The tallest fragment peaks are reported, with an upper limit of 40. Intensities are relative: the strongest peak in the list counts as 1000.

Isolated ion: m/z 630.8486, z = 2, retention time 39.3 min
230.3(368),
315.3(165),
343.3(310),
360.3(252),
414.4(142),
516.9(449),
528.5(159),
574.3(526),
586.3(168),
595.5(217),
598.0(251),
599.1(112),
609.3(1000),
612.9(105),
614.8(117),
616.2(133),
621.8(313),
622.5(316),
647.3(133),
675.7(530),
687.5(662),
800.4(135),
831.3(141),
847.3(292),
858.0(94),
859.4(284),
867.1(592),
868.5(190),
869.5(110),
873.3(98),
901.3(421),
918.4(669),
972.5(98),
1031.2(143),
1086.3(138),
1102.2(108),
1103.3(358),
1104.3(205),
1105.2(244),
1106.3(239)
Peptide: [+229.1629]-IAGGFPEANR
Assignment confidence: almost certain, 99%
Other contenders: none found
Mods: a TMT 6/10/11-plex tag on the N-terminus | Chemical formula: C53[13C]4H90N15[15N]O16 | Calculated monoisotopic mass: 1259.6825 Da | Matched intensity: 32% | Backbone bonds with an ion: 6 of 9 | Neutral mass: 1259.683 Da | Residues the ladder does not order: P6-E7, N9-R10
Peak annotations:
230.3(368) (?),
315.3(165) (a1),
343.3(310) (b1),
360.3(252) (y3),
414.4(142) (b2),
516.9(449) (?),
528.5(159) (b4),
574.3(526) (?),
586.3(168) (y5),
595.5(217) (?),
598.0(251) (?),
599.1(112) (?),
609.3(1000) (?),
612.9(105) (?),
614.8(117) (?),
616.2(133) (?),
621.8(313) (precursor-H2O^2),
622.5(316) (?),
647.3(133) (?),
675.7(530) (b5),
687.5(662) (?),
800.4(135) (?),
831.3(141) (?),
847.3(292) (y8),
858.0(94) (?),
859.4(284) (?),
867.1(592) (?),
868.5(190) (?),
869.5(110) (?),
873.3(98) (?),
901.3(421) (b7),
918.4(669) (y9),
972.5(98) (b8),
1031.2(143) (?),
1086.3(138) (?),
1102.2(108) (?),
1103.3(358) (?),
1104.3(205) (?),
1105.2(244) (?),
1106.3(239) (?)

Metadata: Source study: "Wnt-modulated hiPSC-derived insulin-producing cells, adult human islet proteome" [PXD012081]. Organism(s): Homo sapiens. The sample: run type: fraction series; material: hiPSC-derived pancreatic endocrine cells and adult pancreatic islets (mixed in TMT pool); extract: basic pH reversed-phase peptide fraction. The proteins had been digested by trypsin. Instrument: Orbitrap Fusion; fragmentation: CID. Low-resolution MS/MS; allow 0.5 m/z on fragment masses.